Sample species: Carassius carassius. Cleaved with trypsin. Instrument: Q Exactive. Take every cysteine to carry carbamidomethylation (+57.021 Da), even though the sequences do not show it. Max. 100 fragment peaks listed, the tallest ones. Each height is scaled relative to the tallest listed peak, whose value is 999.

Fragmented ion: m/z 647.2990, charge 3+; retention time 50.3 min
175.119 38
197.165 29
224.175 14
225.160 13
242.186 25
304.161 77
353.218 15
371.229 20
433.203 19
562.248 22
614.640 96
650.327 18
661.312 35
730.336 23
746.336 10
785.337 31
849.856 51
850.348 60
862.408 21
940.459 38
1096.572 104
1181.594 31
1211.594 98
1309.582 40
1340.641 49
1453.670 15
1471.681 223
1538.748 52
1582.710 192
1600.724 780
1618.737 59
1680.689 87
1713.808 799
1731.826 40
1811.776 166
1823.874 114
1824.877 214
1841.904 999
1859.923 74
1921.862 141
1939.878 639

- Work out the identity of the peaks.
  y1 at 175.12; b2-H2O at 224.18; b2-NH3 at 225.16; b2 at 242.19; y2 at 304.16; b3-H2O at 353.22; b3 at 371.23; y3 at 433.20; y4 at 562.25; parent-H3PO4+++ at 614.64; y5 at 661.31; y6-H3PO4 at 730.34; b6 at 746.34; y12++ at 785.34; y13++ at 849.86; y9-H3PO4 at 1096.57; b10-H3PO4 at 1181.59; y10-H3PO4 at 1211.59; y10 at 1309.58; y11-H3PO4 at 1340.64; y12-H3PO4 at 1471.68; b13-H3PO4 at 1538.75; y13-H3PO4 at 1600.72; b13-H2O at 1618.74; y13-H2O at 1680.69; y14-H3PO4 at 1713.81; y14 at 1811.78; parent at 1939.88

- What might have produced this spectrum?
  KLEMEDRPLS(ph)VEEER (high, 99%)

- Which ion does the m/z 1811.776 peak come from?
  The annotation at m/z 1811.776 is y14, which stands for the last 14 residues (LEMEDRPLSVEEER), charge 1+.

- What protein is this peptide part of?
  Microtubule-associated protein (LOC113053035, A0A6P6KM76, Carassius auratus), residues 860 to 874 (other genes whose proteins hold it: 1).